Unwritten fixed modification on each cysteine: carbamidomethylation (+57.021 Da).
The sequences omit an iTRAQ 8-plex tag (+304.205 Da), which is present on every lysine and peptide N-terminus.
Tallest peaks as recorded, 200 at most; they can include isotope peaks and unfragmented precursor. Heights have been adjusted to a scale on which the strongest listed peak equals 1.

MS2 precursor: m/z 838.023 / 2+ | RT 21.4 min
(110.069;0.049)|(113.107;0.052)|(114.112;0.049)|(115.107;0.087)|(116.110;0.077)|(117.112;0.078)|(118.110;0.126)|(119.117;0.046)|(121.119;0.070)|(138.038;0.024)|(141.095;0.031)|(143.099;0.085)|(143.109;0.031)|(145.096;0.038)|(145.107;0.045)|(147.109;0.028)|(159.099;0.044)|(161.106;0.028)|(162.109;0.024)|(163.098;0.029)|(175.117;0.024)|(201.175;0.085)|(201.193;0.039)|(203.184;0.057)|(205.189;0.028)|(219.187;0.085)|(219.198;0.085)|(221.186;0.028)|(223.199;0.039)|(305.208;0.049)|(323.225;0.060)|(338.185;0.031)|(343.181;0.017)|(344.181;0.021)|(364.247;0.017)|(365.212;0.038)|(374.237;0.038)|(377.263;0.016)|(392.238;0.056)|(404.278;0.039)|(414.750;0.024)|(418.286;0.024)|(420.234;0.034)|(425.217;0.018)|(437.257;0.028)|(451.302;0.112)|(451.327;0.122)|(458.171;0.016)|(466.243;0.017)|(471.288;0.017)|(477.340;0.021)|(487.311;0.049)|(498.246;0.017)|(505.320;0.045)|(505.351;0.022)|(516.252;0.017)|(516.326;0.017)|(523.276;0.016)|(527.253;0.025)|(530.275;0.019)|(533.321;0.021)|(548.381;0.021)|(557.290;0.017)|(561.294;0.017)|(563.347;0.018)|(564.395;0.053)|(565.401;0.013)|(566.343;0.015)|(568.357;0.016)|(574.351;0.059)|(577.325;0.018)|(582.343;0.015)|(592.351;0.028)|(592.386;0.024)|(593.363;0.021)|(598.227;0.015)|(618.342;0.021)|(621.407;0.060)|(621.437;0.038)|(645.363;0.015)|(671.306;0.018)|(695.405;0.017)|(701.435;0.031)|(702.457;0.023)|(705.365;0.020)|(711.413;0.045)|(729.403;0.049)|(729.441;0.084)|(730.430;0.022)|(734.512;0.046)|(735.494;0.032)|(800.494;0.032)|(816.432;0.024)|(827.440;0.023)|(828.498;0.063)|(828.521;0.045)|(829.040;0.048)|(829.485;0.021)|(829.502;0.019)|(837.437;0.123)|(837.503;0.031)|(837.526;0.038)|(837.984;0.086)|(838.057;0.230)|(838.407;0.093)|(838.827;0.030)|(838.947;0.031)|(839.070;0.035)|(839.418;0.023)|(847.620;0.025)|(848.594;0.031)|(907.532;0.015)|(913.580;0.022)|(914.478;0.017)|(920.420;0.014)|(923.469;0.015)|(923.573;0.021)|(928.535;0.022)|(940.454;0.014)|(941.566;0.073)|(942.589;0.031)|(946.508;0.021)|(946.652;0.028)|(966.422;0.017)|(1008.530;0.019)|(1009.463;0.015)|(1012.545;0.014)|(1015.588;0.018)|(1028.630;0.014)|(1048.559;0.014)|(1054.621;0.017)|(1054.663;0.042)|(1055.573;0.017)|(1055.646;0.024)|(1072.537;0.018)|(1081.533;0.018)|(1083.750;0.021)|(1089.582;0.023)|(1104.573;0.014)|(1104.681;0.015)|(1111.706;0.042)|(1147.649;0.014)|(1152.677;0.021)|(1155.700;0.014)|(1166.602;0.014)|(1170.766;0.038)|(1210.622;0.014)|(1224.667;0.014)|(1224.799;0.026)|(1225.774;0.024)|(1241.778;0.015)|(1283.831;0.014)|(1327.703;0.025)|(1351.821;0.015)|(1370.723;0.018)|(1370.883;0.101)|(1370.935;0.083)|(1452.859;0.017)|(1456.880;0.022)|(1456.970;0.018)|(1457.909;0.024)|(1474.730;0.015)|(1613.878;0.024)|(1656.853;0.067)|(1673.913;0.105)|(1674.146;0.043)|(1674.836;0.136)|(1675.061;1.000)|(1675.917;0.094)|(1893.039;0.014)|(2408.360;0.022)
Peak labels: 564.395: y2+ +LK, 621.407: y3+ +G, 734.512: y4+ +I, 946.652: y6+ +VI, 1170.766: y8+ +SH, 1283.831: y9+ +I, 392.238: b1+ +S, 505.320: b2+ +I, 592.351: b3+ +S, 729.403: b4+ +H, 828.498: b5+ +V, 414.750: b5++, 941.566: b6+ +I, 471.288: b6++, 1054.663: b7+ +I, 487.311: b2-H2O+, 574.351: b3-H2O+, 711.413: b4-H2O+, 923.573: b6-H2O+, 364.247: a1+, 477.340: a2+, 829.040: prec-H2O++, 1675.061: prec+, 110.069: imm. H, 113.107: reporter, 114.112: reporter, 115.107: reporter, 116.110: reporter, 117.112: reporter, 118.110: reporter, 119.117: reporter, 121.119: reporter, 565.401: y2+ isotope
Matches: {"SISHVIIGLK": "99%"}
Mods: only the fixed ones
Chemical formula: C63[13C]14H135N19[15N]2O19
Calculated monoisotopic mass: 1674.0653 Da
Backbone bonds with an ion: 8 of 9
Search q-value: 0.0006
Measured neutral mass: 1674.031 Da
Order not shown by the fragments: L9-K10

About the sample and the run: The sample was prepared from Arachis hypogaea. Conditions of this sample: run type: fraction series; material: shell; extract: high-pH reversed-phase peptide fraction; itraq channels: mixed treatment conditions. Proteolysis: trypsin. The peptides were measured on TripleTOF 5600.